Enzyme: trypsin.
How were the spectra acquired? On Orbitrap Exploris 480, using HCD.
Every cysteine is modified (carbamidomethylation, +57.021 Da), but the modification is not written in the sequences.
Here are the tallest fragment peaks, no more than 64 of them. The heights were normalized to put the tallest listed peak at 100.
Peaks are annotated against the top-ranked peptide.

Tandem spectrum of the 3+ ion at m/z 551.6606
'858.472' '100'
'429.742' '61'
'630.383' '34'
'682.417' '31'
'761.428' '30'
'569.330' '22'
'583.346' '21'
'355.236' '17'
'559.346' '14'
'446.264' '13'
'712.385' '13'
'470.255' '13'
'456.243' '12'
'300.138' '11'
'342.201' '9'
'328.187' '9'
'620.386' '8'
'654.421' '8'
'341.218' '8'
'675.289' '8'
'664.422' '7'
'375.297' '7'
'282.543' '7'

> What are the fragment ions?
mz,ion
858.472,y8
429.742,y8^2
630.383,y6
682.417,b6
761.428,y7
583.346,b5
355.236,b3
559.346,y5
446.264,y4
300.138,int. PMA
342.201,int. LLD
328.187,int. LDV
654.421,a6

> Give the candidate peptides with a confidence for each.
IQLLDVIPMAIGLEK
Estimated probability: 99%

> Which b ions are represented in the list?
b3, b5 and b6.